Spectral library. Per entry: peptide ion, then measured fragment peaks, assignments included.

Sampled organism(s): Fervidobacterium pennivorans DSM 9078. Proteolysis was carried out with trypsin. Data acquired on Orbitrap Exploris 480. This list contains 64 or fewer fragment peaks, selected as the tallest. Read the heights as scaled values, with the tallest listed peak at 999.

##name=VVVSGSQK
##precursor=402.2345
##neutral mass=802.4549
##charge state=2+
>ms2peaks
[129.102,92] y_1-H2O
[130.086,14] y_1-NH3
[143.118,16]
[145.061,19] SG internal
[147.113,34] y_1
[158.093,19]
[159.113,16] VS-CO internal
[171.149,999] a_2
[172.109,11]
[175.119,73]
[186.124,20]
[187.108,30] VS internal
[199.144,421] b_2
[215.114,56]
[216.098,22] SQ internal
[226.120,18]
[226.553,52]
[228.135,13]
[231.110,11]
[232.092,12] SGS internal
[232.142,11]
[239.151,14]
[240.134,23]
[249.120,15]
[257.162,37] y_2-H2O
[258.145,62] y_2-NH3
[273.120,14] GSQ internal
[275.172,55] y_2
[303.166,13] y_6++
[309.157,10]
[313.151,25]
[327.168,15]
[330.176,11]
[331.164,25] VSGS internal
[342.142,37]
[348.189,26]
[360.152,33] SGSQ internal
[362.203,52] y_3
[367.209,22]
[384.188,10]
[385.221,30]
[391.195,12]
[419.226,100] y_4
[424.186,10]
[441.209,19]
[459.220,26]
[471.222,12]
[488.244,24] y_5-H2O
[489.235,19] y_5-NH3
[501.277,13]
[506.258,370] y_5
[569.306,16]
[570.294,12]
[587.316,68] y_6-H2O
[588.312,38]
[605.326,739] y_6
[704.394,127] y_7
//
Reliability: 0.99